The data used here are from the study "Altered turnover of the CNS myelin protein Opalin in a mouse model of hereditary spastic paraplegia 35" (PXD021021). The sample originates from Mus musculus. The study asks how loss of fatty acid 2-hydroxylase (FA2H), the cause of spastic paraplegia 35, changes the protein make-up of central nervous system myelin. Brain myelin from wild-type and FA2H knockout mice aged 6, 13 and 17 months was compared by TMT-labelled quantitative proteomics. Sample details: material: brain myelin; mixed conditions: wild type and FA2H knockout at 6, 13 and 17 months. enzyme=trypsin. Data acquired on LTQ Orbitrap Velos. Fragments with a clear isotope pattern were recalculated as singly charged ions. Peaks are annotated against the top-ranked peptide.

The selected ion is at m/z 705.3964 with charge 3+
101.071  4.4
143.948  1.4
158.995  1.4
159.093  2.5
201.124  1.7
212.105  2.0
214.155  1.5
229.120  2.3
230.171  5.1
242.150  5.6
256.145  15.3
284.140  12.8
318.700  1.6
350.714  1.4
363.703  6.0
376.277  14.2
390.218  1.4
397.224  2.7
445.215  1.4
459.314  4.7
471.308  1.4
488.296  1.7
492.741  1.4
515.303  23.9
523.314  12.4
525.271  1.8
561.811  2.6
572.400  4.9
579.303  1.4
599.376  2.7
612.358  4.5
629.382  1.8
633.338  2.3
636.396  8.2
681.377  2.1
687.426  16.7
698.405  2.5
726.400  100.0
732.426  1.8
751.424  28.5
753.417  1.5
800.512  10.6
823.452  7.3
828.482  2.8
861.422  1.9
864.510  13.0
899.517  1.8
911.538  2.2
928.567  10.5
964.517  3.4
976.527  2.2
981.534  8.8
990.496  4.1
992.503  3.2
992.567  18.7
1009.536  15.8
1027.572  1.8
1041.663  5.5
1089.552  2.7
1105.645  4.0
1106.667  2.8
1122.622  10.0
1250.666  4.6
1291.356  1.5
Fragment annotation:
376.277,y1 +K[TMT6plex]
523.314,y2 +M[Oxidation]
636.396,y3 +L
318.700,y3^2+
751.424,y4 +D
864.510,y5 +I
992.567,y6 +Q
1105.645,y7 +L
515.303,b3 +[TMT6plex]-IGD
612.358,b4 +P
726.400,b5 +N
823.452,b6 +P
1009.536,b7 +W
1122.622,b8 +L
1250.666,b9 +Q
459.314,y2-CH4SO
572.400,y3-CH4SO
687.426,y4-CH4SO
800.512,y5-CH4SO
928.567,y6-CH4SO
992.503,b7-NH3
698.405,a5
981.534,a7
201.124,int(ID-CO)
212.105,int(PN)
214.155,int(LQ-CO)
229.120,int(ID)
242.150,int(LQ)
256.145,int(PW-CO)
284.140,int(PW)
397.224,int(PWL)
101.071,imm. Q
159.093,imm. W
230.171,tag ion
Peptide: [TMT6plex]-IGDPNPWLQIDLM[Oxidation]K[TMT6plex]
Estimated probability: 99%
Alternatives: none found
Modifications: a TMT 6/10/11-plex tag on the N-terminus, oxidation on M13 and a TMT 6/10/11-plex tag on K14
Error: +1.2 ppm
Protein: Contactin-associated protein 1 (Cntnap1, O54991)
Residues: 66-79
Measured neutral mass: 2113.167 Da